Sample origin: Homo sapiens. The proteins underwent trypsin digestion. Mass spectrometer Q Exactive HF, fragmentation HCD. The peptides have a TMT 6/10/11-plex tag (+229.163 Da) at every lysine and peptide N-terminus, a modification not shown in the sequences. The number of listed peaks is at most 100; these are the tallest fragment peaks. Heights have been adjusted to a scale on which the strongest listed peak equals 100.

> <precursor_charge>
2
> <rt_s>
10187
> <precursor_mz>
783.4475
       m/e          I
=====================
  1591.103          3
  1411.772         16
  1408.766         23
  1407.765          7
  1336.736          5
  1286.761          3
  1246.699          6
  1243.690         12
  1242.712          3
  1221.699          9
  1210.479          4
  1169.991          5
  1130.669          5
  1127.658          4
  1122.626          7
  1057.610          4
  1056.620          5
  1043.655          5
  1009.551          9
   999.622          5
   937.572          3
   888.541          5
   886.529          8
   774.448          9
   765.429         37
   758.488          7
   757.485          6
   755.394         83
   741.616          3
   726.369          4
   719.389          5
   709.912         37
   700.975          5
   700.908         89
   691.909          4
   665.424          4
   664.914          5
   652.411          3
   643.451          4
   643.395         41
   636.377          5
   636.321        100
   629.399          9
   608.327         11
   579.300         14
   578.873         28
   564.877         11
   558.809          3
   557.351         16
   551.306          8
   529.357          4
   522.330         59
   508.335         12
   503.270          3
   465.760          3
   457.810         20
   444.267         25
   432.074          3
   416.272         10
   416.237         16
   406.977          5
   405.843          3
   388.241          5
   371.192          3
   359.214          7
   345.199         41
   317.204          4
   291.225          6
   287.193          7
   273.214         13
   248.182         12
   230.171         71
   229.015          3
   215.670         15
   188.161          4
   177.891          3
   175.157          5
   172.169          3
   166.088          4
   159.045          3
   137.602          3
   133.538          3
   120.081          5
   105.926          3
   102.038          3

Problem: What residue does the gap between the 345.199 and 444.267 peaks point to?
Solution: The two peaks differ by 99.068; this matches valine (V), residue mass 99.068.

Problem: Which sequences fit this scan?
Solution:
- DVIKEIEDF - almost certain, 99%

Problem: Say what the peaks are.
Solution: b8++ 700.91; cleaved tag 230.17; b5++ 522.33; b7++ 643.40; b1 345.20; b6++ 578.87; b2 444.27; b4++ 457.81; b3 557.35; a2 416.27; precursor-H2O++ 774.45; y6 1009.55; y8 1221.70; y7 1122.63; immonium F 120.08; b5 1043.66; y1 166.09; b8-H2O++ 691.91; a3 529.36; a1 317.20

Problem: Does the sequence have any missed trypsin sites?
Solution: Missed cleavages: 1; C-terminal to K4.

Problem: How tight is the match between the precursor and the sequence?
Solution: The error is +3.2 ppm, given a calculated m/z of 783.4450.

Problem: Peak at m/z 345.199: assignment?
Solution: The annotation at m/z 345.199 is b1, which stands for the first residue (D), charge 1+.